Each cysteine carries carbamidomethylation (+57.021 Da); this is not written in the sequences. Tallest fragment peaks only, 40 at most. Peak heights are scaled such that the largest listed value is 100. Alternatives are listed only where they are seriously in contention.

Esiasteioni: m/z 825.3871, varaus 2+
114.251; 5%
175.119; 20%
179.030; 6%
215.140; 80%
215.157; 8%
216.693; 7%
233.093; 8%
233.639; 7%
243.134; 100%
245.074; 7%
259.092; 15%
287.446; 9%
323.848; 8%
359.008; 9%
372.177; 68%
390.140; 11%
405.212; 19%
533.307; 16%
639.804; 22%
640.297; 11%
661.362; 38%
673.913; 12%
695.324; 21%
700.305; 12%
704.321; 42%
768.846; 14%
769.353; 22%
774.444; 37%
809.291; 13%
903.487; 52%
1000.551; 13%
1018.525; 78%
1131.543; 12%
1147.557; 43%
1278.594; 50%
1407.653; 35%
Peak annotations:
- y1, 175.119
- y3, 405.212
- y4, 533.307
- y5, 661.362
- y6, 774.444
- y7, 903.487
- y8, 1018.525
- y9, 1147.557
- y10, 1278.594
- y10(2+), 639.804
- y11, 1407.653
- y11(2+), 704.321
- y12(2+), 768.846
- b2, 243.134
- b3, 372.177
- y11-18(2+), 695.324
- a2, 215.140
- int EE, 259.092
- y12(2+) iso1, 769.353
Ranking:
#1 IEEMEDELQKTER (confidence 99%)
Modified residues: none | Formula: C67H112N18O28S | Theoretical neutral mass: 1648.7614 Da | Precursor mass error: -1.1 ppm | Matched intensity: 83% | Backbone bonds with an ion: 11 of 12 | Protein match: Transport and Golgi organization protein 1 homolog (MIA3, Q5JRA6) | Organism: Homo sapiens | Order not shown by the fragments: T11-E12

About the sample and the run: Derived from Homo sapiens. enzyme=trypsin. The experiment used HCD for fragmentation.